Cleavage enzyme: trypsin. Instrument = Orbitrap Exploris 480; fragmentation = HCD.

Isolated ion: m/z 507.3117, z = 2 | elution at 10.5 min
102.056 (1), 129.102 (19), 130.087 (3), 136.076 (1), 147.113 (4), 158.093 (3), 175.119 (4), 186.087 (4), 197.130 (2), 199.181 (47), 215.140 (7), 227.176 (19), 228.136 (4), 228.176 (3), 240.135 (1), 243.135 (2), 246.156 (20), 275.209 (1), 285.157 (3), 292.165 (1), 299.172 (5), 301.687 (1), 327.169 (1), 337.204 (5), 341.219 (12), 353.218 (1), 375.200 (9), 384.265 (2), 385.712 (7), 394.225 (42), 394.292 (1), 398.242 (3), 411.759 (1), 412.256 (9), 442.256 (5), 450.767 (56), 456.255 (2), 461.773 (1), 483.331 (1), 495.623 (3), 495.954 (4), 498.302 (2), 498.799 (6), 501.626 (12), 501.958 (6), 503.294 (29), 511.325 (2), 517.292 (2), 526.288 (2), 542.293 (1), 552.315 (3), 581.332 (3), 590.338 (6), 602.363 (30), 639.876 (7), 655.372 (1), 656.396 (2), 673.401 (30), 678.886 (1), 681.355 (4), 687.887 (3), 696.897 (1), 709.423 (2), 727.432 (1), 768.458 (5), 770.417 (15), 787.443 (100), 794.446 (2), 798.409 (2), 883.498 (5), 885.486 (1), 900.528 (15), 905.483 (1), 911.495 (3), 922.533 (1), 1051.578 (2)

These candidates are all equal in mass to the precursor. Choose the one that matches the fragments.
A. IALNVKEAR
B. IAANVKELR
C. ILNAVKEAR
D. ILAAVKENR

The answer is C.

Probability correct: 0.99
Peak annotations: 787.443 (y7), 450.767 (y8++), 199.181 (a2), 394.225 (y7++), 673.401 (y6), 602.363 (y5), 503.294 (y4), 246.156 (y2), 227.176 (b2), 770.417 (y7-NH3), 900.528 (y8), 341.219 (b3), 375.200 (y3), 412.256 (b4), 385.712 (y7-NH3++), 498.799 (precursor-NH3++), 337.204 (y6++), 768.458 (b7), 442.256 (y8-NH3++), 299.172 (int(LNA)), 883.498 (y8-NH3), 175.119 (y1), 186.087 (int(NA)), 228.136 (int(LN)), 398.242 (int(LNAV)), 285.157 (int(NAV)), 158.093 (y1-NH3), 498.302 (precursor-H2O++), 511.325 (b5), 102.056 (immonium E), 483.331 (a5), 301.687 (y5++)
Looks chimeric with: ELVKEKIENYKK, charge 3, m/z 507.63; its peaks: 147.113 (y1), 243.135 (b2), 275.209 (y2), 552.315 (y4), 681.355 (y5), 727.432 (b6), 794.446 (y6), 922.533 (y7), 1051.578 (y8)